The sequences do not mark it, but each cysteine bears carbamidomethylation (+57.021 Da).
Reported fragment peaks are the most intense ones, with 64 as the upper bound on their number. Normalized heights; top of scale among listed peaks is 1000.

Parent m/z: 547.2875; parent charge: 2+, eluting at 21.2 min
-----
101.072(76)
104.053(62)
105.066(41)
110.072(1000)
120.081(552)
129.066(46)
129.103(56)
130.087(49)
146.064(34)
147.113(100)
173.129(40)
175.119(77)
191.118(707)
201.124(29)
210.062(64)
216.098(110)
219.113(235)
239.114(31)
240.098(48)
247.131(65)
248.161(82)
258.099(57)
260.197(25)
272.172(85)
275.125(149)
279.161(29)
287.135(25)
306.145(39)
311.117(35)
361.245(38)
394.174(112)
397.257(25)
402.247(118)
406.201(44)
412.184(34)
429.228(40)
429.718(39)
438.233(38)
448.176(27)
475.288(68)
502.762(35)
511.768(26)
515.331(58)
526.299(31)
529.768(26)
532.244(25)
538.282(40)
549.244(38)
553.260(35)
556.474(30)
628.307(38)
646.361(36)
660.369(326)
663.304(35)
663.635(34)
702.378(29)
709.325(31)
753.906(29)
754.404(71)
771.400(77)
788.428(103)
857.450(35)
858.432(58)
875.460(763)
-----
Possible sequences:
1. AFSQNANLTK, probability 99%
Mods: none; Monoisotopic mass: 1092.5564 Da; Error: +3.7 ppm; Backbone bonds with an ion: 8 of 9; Source protein: Zinc finger protein 79 (ZNF79, Q15937); Location: 257-266; Protein's organism: Homo sapiens; Measured neutral mass: 1092.560 Da
Fragment matches:
  101.072 imm(Q)
  120.081 imm(F)
  129.103 y1-H2O
  130.087 y1-NH3
  147.113 y1
  191.118 a2
  216.098 SQ internal
  219.113 b2
  248.161 y2
  306.145 b3
  361.245 y3
  429.228 y8-H2O²⁺
  429.718 y8-NH3²⁺
  438.233 y8²⁺
  475.288 y4
  502.762 y9-H2O²⁺
  511.768 y9²⁺
  538.282 precursor-H2O²⁺
  660.369 y6
  771.400 y7-NH3
  788.428 y7
  857.450 y8-H2O
  858.432 y8-NH3
  875.460 y8

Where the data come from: Organism: Homo sapiens. Experimental condition: strain: U2OS; material: cells; method: Q Exactive HF; fraction: F4. The protease used was trypsin. MS/MS fragmentation: HCD.